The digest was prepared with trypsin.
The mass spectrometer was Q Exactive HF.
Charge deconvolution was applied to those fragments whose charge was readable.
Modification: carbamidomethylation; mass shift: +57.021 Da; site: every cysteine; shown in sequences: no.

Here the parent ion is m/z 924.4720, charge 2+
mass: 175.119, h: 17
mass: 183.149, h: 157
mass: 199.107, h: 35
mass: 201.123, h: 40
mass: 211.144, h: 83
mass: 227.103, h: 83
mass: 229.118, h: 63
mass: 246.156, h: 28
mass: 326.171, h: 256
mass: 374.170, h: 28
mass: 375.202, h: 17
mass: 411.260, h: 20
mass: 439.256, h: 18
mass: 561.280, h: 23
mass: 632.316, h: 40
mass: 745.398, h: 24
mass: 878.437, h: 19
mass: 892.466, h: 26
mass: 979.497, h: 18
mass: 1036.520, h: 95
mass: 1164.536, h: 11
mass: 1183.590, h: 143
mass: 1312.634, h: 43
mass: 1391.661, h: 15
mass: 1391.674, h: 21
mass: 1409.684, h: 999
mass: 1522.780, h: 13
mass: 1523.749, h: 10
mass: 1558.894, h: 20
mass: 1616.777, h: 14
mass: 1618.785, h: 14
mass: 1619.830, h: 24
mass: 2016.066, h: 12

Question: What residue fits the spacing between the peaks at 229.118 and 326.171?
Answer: For a gap of 97.053, the match is proline (P), with residue mass 97.053.

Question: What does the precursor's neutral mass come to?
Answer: 1846.929 Da, calculated as (m/z − 1.00728) × 2.

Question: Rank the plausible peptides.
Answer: DLPIPEFGSFLAWEAR
ID confidence: 0.99

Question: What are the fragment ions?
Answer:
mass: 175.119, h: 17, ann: y1
mass: 183.149, h: 157, ann: int. LP-CO
mass: 199.107, h: 35, ann: int. PE-CO
mass: 201.123, h: 40, ann: a2
mass: 211.144, h: 83, ann: int. LP
mass: 227.103, h: 83, ann: int. PE
mass: 229.118, h: 63, ann: b2
mass: 246.156, h: 28, ann: y2
mass: 326.171, h: 256, ann: b3
mass: 374.170, h: 28, ann: int. PEF
mass: 375.202, h: 17, ann: y3
mass: 411.260, h: 20, ann: a4
mass: 439.256, h: 18, ann: b4
mass: 561.280, h: 23, ann: y4
mass: 632.316, h: 40, ann: y5
mass: 745.398, h: 24, ann: y6
mass: 878.437, h: 19, ann: ?
mass: 892.466, h: 26, ann: y7
mass: 979.497, h: 18, ann: y8
mass: 1036.520, h: 95, ann: y9
mass: 1164.536, h: 11, ann: ?
mass: 1183.590, h: 143, ann: y10
mass: 1312.634, h: 43, ann: y11
mass: 1391.661, h: 15, ann: ?
mass: 1391.674, h: 21, ann: y12-H2O
mass: 1409.684, h: 999, ann: y12
mass: 1522.780, h: 13, ann: y13
mass: 1523.749, h: 10, ann: ?
mass: 1558.894, h: 20, ann: ?
mass: 1616.777, h: 14, ann: ?
mass: 1618.785, h: 14, ann: ?
mass: 1619.830, h: 24, ann: y14
mass: 2016.066, h: 12, ann: ?